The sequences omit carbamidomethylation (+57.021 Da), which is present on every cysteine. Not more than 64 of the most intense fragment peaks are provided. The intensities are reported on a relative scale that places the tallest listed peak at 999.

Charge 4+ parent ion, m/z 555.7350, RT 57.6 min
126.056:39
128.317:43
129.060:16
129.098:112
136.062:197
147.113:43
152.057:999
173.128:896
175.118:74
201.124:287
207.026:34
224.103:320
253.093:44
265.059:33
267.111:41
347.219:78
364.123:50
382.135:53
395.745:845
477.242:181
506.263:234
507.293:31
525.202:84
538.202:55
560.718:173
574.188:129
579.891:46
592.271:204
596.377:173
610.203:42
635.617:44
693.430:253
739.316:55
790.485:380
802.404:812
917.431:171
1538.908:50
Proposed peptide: SLAPDRS(ph)DDEHDPLDNTSR
How sure: 85%
Alternatives: n/a
Modifications: phosphorylation on S7; Elemental formula: C85H135N28O40P; Monoisotopic mass: 2218.9128 Da; Precursor error: -0.9 ppm; Share of listed intensity explained: 37%; Protein match: Unconventional myosin-XVIIIa (MYO18A, Q92614); Taxon: Homo sapiens; Observed mass: 2218.911 Da; Stretches of unproven order: S1-L2, A3-H11, P13-L14, N16-S18
Fragment annotation: 173.13 -> a2; 175.12 -> y1; 201.12 -> b2; 364.12 -> int DEH-H2O; 382.14 -> int DEH; 477.24 -> y4; 592.27 -> y5; 802.40 -> y7; 917.43 -> y8

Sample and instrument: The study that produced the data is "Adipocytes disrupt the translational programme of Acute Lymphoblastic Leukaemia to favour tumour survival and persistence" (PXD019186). This sample is of Homo sapiens origin. Experimental condition: strain: Nalm-6; material: leukaemia cells isolated from co-culture; health: acute lymphoblastic leukaemia; medium: RPMI 1640 with 10% FBS; extract: phosphopeptides (TiO2 enrichment). The enzyme used for digestion was trypsin. What were the spectra measured on? Q Exactive.